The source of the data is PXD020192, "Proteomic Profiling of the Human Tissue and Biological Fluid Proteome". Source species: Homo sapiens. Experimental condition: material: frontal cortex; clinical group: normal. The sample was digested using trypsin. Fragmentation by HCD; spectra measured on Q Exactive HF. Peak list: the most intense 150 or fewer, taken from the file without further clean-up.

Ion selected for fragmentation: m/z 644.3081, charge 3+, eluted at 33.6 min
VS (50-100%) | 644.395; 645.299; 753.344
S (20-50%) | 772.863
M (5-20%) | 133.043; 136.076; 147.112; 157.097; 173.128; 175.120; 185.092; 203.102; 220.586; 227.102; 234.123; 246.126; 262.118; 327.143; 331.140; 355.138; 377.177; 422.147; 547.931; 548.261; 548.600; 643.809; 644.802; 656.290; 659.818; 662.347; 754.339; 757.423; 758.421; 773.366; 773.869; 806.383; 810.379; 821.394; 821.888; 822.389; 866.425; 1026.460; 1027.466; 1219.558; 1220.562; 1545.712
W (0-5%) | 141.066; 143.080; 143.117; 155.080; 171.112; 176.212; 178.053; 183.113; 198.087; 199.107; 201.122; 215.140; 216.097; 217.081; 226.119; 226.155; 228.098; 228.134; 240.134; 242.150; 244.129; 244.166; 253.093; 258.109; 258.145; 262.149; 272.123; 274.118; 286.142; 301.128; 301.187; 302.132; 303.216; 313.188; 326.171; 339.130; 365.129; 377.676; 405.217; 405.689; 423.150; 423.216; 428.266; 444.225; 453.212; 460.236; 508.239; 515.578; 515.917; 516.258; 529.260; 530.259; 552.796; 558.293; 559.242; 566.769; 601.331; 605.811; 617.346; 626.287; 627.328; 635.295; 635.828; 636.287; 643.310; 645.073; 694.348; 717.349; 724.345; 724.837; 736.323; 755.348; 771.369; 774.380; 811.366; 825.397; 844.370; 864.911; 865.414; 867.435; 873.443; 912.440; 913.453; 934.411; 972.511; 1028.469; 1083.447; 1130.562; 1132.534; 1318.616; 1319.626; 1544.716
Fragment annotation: 175.120 = y1; 405.217 = y3; 662.347 = y5; 825.397 = y6; 912.440 = y7; 1132.534 = y9; 566.769 = y9^2; 1219.558 = y10; 1318.616 = y11; 659.818 = y11^2; 724.345 = y12^2; 1544.716 = y13; 772.863 = y13^2; 821.394 = y14^2; 547.931 = y14^3; 864.911 = y15^2; 203.102 = b2; 529.260 = y8-H2O^2; 185.092 = b2-H2O; 272.123 = b3-H2O; 694.348 = b7-H2O; 226.119 = int VSG-H2O; 244.129 = int VSG; 286.142 = int TSP; 326.171 = int PEV; 508.239 = int SYEK; 136.076 = imm Y; 548.261 = y14^3 iso1; 548.600 = y14^3 iso2; 773.366 = y13^2 iso1; 773.869 = y13^2 iso2; 821.888 = y14^2 iso1; 822.389 = y14^2 iso2; 865.414 = y15^2 iso1; 1220.562 = y10 iso1; 1319.626 = y11 iso1; 1545.712 = y13 iso1
First choice: TTSPPEVSGYSYEKTER
How sure: 0.99
Molecular formula: C83H127N21O32
Monoisotopic mass: 1929.8956 Da
Intensity explained: 27%
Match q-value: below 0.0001
Protein match: Microtubule-associated protein 1B (MAP1B, P46821)
Position in protein: 1963-1979
Neutral mass: 1929.902 Da
Residues whose order the peaks leave open: G9-Y10, E13-K14, T15-E16